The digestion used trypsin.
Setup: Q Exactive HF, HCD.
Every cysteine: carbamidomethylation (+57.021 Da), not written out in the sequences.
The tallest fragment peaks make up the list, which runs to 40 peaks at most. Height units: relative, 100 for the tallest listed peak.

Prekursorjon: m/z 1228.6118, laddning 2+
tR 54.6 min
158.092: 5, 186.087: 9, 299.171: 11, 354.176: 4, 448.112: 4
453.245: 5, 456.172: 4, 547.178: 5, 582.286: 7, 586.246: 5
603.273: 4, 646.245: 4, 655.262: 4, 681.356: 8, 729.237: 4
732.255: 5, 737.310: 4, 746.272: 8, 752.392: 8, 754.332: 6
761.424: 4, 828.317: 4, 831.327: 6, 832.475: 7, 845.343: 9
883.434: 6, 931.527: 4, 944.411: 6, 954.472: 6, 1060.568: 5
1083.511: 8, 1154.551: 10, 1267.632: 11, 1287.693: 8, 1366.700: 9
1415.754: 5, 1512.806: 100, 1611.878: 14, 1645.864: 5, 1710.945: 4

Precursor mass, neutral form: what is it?
2455.209 Da; that is (m/z − 1.00728) times 2.

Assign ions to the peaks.
| m/z | ion |
|---|---|
| 761.424 | y7+ |
| 931.527 | y9+ +VA |
| 1060.568 | y10+ +E |
| 1287.693 | y13+ +GAV |
| 1415.754 | y15+ +GA |
| 1512.806 | y16+ +P |
| 1611.878 | y17+ +V |
| 1710.945 | y18+ +V |
| 186.087 | b2+ +NA |
| 299.171 | b3+ +I |
| 586.246 | b6+ +DDG |
| 746.272 | b7+ +C |
| 845.343 | b8+ +V |
| 944.411 | b9+ +V |
| 828.317 | b8-NH3+ |
| 158.092 | a2+ |
| 354.176 | internal-PGAGA |
| 448.112 | internal-DDGC |
| 453.245 | internal-PGAGAV |

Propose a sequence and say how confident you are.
{"NAIDDGCVVPGAGAVEVAMAEALVK": "near certain"}

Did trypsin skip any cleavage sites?
None present.

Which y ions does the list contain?
y7, y9, y10, y13, y15, y16, y17 and y18.